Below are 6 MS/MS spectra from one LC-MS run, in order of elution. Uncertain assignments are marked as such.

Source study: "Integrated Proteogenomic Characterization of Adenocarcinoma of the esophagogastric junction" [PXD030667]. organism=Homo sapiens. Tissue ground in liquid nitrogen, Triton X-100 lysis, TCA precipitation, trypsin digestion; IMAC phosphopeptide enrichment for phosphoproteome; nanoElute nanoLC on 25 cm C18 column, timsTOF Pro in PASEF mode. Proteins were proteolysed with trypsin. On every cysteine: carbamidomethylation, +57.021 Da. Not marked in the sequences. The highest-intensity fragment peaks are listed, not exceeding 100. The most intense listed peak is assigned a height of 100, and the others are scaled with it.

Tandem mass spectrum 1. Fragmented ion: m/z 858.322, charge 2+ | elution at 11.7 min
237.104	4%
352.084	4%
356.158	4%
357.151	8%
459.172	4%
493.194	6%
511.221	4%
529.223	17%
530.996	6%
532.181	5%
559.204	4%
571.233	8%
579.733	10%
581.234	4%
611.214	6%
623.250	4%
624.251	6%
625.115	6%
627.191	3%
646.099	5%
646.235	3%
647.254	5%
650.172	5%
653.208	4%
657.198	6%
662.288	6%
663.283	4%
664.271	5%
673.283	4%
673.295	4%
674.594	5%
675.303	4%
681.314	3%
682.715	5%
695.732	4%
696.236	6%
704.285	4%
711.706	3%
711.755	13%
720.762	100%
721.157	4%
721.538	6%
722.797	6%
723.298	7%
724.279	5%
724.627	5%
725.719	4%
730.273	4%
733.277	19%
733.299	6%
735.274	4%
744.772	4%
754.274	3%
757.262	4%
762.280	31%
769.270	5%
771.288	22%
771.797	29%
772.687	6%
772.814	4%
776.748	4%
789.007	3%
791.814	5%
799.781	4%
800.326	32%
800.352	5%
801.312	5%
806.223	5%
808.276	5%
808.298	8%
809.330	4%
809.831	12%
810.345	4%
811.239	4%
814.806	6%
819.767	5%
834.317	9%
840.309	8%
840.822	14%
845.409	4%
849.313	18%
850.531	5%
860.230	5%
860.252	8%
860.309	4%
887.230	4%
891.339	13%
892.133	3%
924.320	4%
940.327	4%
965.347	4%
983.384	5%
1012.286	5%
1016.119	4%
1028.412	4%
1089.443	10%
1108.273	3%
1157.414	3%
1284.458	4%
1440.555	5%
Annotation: 357.151 y4; 559.204 y6; 646.235 y7; 733.277 y8; 834.317 y9; 891.339 y10; 1089.443 y12; 1440.555 y15; 720.762 y15^2+; 771.288 y16^2+; 814.806 y17^2+; 627.191 b6; 983.384 b10; 1157.414 b12; 579.733 y13-H3PO4^2+; 623.250 y14-H3PO4^2+; 711.755 y15-H2O^2+; 762.280 y16-H2O^2+; 529.223 b6-H3PO4; 965.347 b10-H2O; 809.330 parent-H3PO4^2+; 849.313 parent-H2O^2+
Top candidate: SSTPSS[Phospho]PTGTSSSDSGGH - 95%
Species: Homo sapiens

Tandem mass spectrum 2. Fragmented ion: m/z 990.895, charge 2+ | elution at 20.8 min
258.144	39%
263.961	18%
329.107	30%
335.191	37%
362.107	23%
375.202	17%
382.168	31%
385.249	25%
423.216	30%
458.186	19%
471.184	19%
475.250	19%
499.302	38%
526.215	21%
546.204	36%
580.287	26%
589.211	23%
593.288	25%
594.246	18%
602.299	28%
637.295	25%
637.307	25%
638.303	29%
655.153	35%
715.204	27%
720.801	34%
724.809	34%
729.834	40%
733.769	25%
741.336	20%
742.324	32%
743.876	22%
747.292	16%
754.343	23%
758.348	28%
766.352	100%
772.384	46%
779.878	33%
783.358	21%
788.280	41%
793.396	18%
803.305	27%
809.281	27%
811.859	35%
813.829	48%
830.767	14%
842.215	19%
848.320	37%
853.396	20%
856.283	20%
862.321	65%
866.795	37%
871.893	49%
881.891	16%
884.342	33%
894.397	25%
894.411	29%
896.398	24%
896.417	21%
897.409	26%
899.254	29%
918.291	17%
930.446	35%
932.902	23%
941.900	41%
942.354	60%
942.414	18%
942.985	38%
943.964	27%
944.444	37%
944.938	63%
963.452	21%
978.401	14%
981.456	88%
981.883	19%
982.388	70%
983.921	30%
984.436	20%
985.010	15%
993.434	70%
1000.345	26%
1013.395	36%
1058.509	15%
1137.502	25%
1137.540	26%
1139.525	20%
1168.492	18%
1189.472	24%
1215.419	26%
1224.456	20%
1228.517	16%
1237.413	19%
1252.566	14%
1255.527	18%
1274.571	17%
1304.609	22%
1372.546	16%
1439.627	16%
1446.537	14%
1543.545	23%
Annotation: 335.191 y3; 580.287 y6; 637.307 y7; 766.352 y8; 894.411 y9; 981.456 y10; 1137.540 y12; 1252.566 y13; 862.321 y17^2+; 258.144 b3; 1000.345 b10; 1215.419 b12; 475.250 y5-H2O; 963.452 y10-H2O; 803.305 b9-H3PO4; 941.900 parent-H3PO4^2+; 981.883 parent-H2O^2+; 982.388 parent-NH3^2+
Top candidate: SGISGCS[Phospho]DGVSQEGSASSTK - 75%; else SGIS[Phospho]GCSDGVSQEGSASSTK - 25%
Species: Homo sapiens

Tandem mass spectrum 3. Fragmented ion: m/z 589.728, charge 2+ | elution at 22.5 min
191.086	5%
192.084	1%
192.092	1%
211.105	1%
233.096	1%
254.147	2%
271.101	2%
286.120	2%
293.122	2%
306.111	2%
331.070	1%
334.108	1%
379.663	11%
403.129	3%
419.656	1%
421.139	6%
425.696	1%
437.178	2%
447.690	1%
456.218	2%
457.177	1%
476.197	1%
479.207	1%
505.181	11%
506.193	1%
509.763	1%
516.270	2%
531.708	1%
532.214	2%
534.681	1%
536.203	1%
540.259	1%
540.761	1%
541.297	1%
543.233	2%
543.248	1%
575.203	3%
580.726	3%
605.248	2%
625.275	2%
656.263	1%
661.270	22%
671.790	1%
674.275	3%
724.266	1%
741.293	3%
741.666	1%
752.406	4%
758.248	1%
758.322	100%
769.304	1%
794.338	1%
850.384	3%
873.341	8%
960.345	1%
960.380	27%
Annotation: 505.181 y3; 661.270 y5; 758.322 y6; 379.663 y6^2+; 873.341 y7; 437.178 y7^2+; 960.380 y8; 306.111 b3; 421.139 b4; 575.203 b6; 674.275 b7; 741.293 y6-NH3; 403.129 b4-H2O; 656.263 b7-H2O; 191.086 a2; 580.726 parent-H2O^2+; 254.147 internal PGV; 331.070 internal SY[Phospho]; 334.108 internal MSD
Top candidate: SMSDPGVSY[Phospho]R - 99%
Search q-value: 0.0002

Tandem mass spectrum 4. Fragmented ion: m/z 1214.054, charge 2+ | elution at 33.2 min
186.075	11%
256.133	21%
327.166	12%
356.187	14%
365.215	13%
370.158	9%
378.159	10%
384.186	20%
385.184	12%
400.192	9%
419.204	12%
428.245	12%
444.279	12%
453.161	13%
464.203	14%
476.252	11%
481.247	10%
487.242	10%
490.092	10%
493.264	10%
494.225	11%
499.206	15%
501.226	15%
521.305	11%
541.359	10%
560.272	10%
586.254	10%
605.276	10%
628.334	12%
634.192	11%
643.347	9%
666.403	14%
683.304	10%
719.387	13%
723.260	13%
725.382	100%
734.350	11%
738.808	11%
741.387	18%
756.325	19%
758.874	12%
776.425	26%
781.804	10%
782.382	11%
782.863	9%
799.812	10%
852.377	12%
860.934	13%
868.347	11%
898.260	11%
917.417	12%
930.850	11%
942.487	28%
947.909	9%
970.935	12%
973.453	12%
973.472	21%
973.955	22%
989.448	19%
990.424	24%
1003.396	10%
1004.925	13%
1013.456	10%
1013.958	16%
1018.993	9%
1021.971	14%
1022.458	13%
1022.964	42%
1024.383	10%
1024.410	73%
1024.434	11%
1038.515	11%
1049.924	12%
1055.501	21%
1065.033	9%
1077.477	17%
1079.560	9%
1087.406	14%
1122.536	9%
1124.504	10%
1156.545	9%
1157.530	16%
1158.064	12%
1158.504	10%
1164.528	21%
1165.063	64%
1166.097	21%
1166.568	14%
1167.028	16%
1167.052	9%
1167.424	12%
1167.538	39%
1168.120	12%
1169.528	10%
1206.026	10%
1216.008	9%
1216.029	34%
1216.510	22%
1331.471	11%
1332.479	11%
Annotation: 628.334 y6; 725.382 y7; 989.448 y9; 973.955 y19^2+; 1022.458 y20^2+; 256.133 b3; 384.186 b4; 481.247 b5; 776.425 b8; 973.472 y20-H3PO4^2+; 1013.456 y20-H2O^2+; 1013.958 y20-NH3^2+; 1077.477 y21-H2O^2+; 560.272 b6-H2O; 1165.063 parent-H3PO4^2+; 327.166 internal PTQ
Top candidate: GPTQPPVVSSTNEGSPS[Phospho]PPEPTGK - 20%; else GPTQPPVVSSTNEGS[Phospho]PSPPEPTGK - 5%; else other - 75%

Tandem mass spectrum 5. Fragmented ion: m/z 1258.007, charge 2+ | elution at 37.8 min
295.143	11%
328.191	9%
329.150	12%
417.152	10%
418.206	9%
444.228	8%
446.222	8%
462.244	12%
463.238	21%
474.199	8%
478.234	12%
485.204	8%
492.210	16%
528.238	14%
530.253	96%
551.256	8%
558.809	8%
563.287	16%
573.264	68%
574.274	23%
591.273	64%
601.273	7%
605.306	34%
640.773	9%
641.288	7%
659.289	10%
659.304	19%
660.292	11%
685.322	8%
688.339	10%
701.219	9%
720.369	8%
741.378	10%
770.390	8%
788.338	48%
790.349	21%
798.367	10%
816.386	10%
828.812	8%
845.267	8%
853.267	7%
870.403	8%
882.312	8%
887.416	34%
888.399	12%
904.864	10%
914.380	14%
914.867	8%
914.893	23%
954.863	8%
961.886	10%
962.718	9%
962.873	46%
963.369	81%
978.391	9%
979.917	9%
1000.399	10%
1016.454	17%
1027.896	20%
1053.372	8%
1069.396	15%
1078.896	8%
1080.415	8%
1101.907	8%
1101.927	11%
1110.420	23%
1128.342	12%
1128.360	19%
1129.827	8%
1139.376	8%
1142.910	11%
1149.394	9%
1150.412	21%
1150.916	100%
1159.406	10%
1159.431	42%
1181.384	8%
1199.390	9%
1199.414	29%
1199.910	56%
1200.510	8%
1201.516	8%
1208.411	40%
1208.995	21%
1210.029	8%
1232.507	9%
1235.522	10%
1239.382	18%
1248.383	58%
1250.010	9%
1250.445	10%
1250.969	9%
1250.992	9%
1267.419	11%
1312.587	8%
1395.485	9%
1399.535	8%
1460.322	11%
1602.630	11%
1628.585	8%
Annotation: 530.253 y4; 659.304 y5; 788.338 y6; 887.416 y7; 1016.454 y8; 962.873 y15^2+; 462.244 b5; 591.273 b6; 688.339 b7; 816.386 b8; 1628.585 b14; 641.288 y5-H2O; 978.391 y16-H3PO4^2+; 1069.396 y17-NH3^2+; 444.228 b5-H2O; 573.264 b6-H2O; 798.367 b8-H2O; 563.287 a6; 1208.995 parent-H3PO4^2+; 963.369 y15^2+ iso1
Top candidate: GGFVTEPQEES[Phospho]EEEVEEPEER - 90%
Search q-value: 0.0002
Species: Homo sapiens

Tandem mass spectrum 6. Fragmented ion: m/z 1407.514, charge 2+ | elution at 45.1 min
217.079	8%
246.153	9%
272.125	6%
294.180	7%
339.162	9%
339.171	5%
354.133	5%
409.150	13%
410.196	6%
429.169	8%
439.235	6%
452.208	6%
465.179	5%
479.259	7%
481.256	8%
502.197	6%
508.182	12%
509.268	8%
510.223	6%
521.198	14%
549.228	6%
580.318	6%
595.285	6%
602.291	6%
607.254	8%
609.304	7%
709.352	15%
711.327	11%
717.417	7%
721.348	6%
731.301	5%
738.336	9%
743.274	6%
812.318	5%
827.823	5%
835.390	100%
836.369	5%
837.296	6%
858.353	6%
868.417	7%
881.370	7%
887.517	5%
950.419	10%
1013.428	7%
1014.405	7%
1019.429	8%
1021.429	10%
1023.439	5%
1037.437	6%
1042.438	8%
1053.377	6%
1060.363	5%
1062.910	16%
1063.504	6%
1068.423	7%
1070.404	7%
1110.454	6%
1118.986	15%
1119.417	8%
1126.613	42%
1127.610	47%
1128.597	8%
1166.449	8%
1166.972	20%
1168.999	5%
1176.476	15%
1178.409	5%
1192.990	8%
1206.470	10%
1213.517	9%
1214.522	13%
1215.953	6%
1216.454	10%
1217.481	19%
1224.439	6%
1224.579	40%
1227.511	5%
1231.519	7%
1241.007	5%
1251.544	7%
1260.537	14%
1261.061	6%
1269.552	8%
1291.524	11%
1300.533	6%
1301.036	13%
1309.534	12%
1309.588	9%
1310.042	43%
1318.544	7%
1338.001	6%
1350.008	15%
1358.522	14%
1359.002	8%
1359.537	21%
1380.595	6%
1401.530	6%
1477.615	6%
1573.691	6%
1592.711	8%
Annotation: 246.153 y2; 609.304 y5; 738.336 y6; 835.390 y7; 950.419 y8; 827.823 y14^2+; 1119.417 y19^2+; 1019.429 y9-H3PO4; 1213.517 y11-H3PO4; 1060.363 y18-NH3^2+; 1070.404 y19-H3PO4^2+; 1215.953 y21-NH3^2+; 479.259 b5-H3PO4; 580.318 b6-H3PO4; 709.352 b7-H3PO4; 1358.522 parent-H3PO4^2+; 1214.522 y11-H3PO4 iso1; 1216.454 y21-NH3^2+ iso1
Top candidate: GQT[Phospho]PLTEGS[Phospho]EDLDGHS[Phospho]DPEESFAR - 65%; else GQT[Phospho]PLT[Phospho]EGS[Phospho]EDLDGHSDPEESFAR - 10%; else other - 25%